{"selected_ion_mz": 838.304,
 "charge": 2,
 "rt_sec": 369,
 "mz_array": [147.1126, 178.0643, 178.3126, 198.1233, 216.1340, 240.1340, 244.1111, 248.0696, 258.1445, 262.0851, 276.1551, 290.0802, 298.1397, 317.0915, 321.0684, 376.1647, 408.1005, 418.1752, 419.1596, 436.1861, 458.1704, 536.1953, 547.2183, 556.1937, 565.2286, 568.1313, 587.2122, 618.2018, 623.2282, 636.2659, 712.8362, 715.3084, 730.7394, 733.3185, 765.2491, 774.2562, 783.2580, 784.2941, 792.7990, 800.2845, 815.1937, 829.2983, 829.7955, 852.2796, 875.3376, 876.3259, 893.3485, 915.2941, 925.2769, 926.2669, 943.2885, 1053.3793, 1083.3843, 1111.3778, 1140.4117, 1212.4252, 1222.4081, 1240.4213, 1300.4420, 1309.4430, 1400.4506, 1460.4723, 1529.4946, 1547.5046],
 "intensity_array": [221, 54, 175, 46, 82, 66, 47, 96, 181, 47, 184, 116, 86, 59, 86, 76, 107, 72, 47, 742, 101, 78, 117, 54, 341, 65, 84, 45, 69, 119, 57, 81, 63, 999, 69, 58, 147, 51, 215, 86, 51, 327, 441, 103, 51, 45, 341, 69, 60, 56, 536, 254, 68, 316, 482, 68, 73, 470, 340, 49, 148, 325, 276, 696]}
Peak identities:
ion	m/z
y1	147.1126
y2	276.1551
y3	436.1861
y4	565.2286
y5	636.2659
y6	733.3185
y7	893.3485
y8	1053.3793
y9	1140.4117
y10	1300.4420
y11	1460.4723
y11(2+)	730.7394
y12	1547.5046
y12(2+)	774.2562
b2	216.1340
b3	376.1647
b4	536.1953
b5	623.2282
b6	783.2580
b7	943.2885
b9	1111.3778
b9(2+)	556.1937
b10	1240.4213
b11	1400.4506
b12	1529.4946
b12(2+)	765.2491
y2-H2O	258.1445
y3-H2O	418.1752
y3-NH3	419.1596
y4-H2O	547.2183
y6-H2O	715.3084
y7-H2O	875.3376
y7-NH3	876.3259
b2-H2O	198.1233
b7-H2O	925.2769
b7-NH3	926.2669
b10-H2O	1222.4081
a7	915.2941
a9	1083.3843
a10	1212.4252
p-H2O(2+)	829.2983
p-NH3(2+)	829.7955
int. SC[Carbamidomethyl]	248.0696
int. EC[Carbamidomethyl]-CO	262.0851
int. EC[Carbamidomethyl]	290.0802
int. PAE	298.1397
int. C[Carbamidomethyl]C[Carbamidomethyl]	321.0684
int. SC[Carbamidomethyl]C[Carbamidomethyl]	408.1005
int. C[Carbamidomethyl]PAE	458.1704
int. C[Carbamidomethyl]C[Carbamidomethyl]SC[Carbamidomethyl]	568.1313
int. PAEC[Carbamidomethyl]E	587.2122
Ranked matches:
- KSC[Carbamidomethyl]C[Carbamidomethyl]SC[Carbamidomethyl]C[Carbamidomethyl]PAEC[Carbamidomethyl]EK	firm
Mods: carbamidomethylation on C3, carbamidomethylation on C4, carbamidomethylation on C6, carbamidomethylation on C7 and carbamidomethylation on C11; Molecular formula: C61H102N20O25S5; Share of listed intensity explained: 90%; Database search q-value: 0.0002; From protein: Metallothionein-3 (MT3, P25713); Protein's organism: Homo sapiens; Residues the ladder does not order: none

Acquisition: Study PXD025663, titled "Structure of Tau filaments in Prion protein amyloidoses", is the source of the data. Species sampled: Homo sapiens. Recorded for this sample: material: frontal cortex; clinical group: Alzheimer disease; extract: sarkosyl-insoluble Tau fraction. The proteins had been digested by trypsin. MS/MS on Orbitrap Fusion Lumos, fragmentation by HCD.